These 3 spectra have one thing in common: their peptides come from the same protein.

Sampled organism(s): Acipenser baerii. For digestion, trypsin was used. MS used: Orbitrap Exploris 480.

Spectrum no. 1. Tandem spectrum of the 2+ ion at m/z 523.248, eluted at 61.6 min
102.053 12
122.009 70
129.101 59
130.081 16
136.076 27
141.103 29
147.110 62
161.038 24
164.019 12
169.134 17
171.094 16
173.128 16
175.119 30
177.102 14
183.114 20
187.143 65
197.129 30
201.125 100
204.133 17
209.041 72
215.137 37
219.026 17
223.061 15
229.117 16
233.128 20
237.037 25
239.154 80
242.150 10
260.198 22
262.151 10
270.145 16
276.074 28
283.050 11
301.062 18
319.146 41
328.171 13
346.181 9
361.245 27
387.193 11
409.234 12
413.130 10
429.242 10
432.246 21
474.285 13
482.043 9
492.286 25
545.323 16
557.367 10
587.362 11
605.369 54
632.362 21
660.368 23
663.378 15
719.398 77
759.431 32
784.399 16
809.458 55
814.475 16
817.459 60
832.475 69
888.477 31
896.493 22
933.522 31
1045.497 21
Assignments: 122.009 a1; 129.101 y1-H2O; 147.110 y1; 209.041 a2; 219.026 b2-H2O; 237.037 b2; 260.198 y2; 328.171 internal LMT-H2O; 346.181 internal LMT; 361.245 y3; 492.286 y4; 587.362 y5-H2O; 605.369 y5; 809.458 y7; 896.493 y8
Shortlist:
1) C[Methylthio]SGFLMTLK (prob. 99%)
Likely co-fragmented peptide: LTLSSLIDGK [z=2] - 204.133 y2; 215.137 b2; 432.246 y4; 632.362 y6; 719.398 y7; 832.475 y8; 933.522 y9

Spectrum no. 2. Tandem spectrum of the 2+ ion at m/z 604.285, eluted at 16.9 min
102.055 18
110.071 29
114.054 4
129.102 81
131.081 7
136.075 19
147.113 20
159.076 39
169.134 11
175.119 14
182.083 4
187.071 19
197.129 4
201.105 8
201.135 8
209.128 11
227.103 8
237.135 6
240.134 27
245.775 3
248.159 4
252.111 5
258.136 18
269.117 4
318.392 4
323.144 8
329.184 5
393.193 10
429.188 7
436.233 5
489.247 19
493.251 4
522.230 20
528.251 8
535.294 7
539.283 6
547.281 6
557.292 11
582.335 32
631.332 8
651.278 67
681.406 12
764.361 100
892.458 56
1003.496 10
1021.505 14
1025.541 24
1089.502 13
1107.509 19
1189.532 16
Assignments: 102.055 imm. E; 159.076 a2; 175.119 y1; 187.071 b2; 329.184 internal AEK; 393.193 y3; 522.230 y4; 539.283 b5-H2O; 557.292 b5; 651.278 y5; 764.361 y6; 892.458 y7; 1003.496 y8-H2O; 1021.505 y8
Shortlist:
1) DAEKLEEMSR (prob. 99%)

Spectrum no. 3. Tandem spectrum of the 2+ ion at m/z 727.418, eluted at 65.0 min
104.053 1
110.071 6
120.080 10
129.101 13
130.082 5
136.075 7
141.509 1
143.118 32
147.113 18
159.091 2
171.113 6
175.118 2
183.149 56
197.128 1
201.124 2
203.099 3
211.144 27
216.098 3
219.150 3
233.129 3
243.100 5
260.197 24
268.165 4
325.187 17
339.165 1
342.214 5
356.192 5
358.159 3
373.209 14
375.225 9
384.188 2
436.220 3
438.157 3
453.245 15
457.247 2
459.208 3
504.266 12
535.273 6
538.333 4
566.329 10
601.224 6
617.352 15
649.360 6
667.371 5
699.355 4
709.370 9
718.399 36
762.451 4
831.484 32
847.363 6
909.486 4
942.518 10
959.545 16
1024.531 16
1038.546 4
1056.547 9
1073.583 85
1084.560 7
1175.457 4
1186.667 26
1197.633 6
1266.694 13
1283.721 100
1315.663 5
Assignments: 129.101 y1-H2O; 143.118 a2; 147.113 y1; 171.113 b2; 183.149 internal IP-CO; 211.144 internal IP; 260.197 y2; 268.165 b3; 325.187 internal PLN; 356.192 internal LNQ; 358.159 internal LED; 375.225 y3; 453.245 internal PLNQ; 459.208 internal TLED; 504.266 y4; 566.329 internal PLNQL; 617.352 y5; 718.399 y6; 831.484 y7; 942.518 y8-NH3; 959.545 y8; 1073.583 y9; 1186.667 y10; 1266.694 y11-NH3; 1283.721 y11
Shortlist:
1) GIPLNQLTLEDLK (prob. 99%)

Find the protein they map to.
Argininosuccinate lyase (ASL, A0AAD8FZF7, Acipenser oxyrinchus).

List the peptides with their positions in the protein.
DAEKLEEMSR (205-214), CSGFLMTLK (329-337), GIPLNQLTLEDLK (424-436).

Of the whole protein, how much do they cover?
They cover 32 of 486 residues (7%).